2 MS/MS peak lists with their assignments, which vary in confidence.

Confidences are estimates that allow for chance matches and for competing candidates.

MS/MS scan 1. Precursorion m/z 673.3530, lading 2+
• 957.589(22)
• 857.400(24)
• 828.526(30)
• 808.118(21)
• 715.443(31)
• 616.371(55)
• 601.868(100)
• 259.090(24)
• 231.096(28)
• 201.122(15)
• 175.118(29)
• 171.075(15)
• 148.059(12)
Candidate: EEEELVALKER picked at isotope +1
Estimated confidence: 0.99
Modified residues: none
Matched intensity: 49%
Order not fixed by the main ion series: A7-E10
Annotated peaks:
175.12  y1
231.10  a2
259.09  b2
616.37  y5
715.44  y6
828.53  y7

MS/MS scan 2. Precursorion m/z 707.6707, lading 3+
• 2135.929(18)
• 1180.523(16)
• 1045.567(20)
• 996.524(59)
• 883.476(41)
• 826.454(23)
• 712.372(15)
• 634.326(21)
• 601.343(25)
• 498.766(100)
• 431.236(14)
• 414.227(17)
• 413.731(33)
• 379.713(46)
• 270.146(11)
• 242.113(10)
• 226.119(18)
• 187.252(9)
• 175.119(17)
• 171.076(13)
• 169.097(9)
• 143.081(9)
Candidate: GAP(+15.99)GADGP(+15.99)AGAP(+15.99)GTP(+15.99)GPQGIAGQR
Estimated confidence: 0.35
Annotated peaks:
143.08  int P(+15.99)G-CO
171.08  int P(+15.99)G
175.12  y1
226.12  int PQ
242.11  b3
413.73  y8++
431.24  y4
498.77  y10++
601.34  y6
634.33  y13++
712.37  y7-NH3
826.45  y8
883.48  y9
996.52  y10

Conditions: Sampled organism(s): Ovis aries. Sample conditions: material: food residue from copper-alloy cauldron; setting: archaeological burial context. Proteins were digested with trypsin. The experiment used Q Exactive as its mass spectrometer.